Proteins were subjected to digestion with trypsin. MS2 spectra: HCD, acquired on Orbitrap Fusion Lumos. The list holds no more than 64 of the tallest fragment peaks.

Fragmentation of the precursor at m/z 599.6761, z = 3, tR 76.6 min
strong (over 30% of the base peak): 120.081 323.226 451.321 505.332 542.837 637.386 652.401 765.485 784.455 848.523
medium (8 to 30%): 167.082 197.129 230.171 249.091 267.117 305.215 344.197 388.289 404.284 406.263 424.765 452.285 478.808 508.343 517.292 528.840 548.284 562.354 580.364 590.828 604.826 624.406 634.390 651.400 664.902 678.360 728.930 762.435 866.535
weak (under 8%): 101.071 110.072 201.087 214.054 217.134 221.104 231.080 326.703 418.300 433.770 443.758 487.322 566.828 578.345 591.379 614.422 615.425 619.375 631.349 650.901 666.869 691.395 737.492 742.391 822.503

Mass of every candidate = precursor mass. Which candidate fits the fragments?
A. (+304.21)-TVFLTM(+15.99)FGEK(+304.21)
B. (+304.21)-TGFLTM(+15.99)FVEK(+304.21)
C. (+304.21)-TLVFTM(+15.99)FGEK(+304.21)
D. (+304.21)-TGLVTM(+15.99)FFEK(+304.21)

Answer: A, (+304.21)-TVFLTM(+15.99)FGEK(+304.21).

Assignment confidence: 99%
Fragment assignments: 652.401 (b3), 637.386 (y3), 120.081 (immonium F), 505.332 (b2), 451.321 (y1), 765.485 (b4), 784.455 (y4), 848.523 (b5-H2O), 580.364 (y2), 866.535 (b5), 305.215 (cleaved tag), 406.263 (b1), 562.354 (y2-H2O), 624.406 (a3), 634.390 (b3-H2O), 249.091 (internal TM(+15.99)), 487.322 (b2-H2O), 578.345 (parent-CH4SO+++), 619.375 (y3-H2O), 231.080 (internal TM(+15.99)-H2O), 737.492 (a4)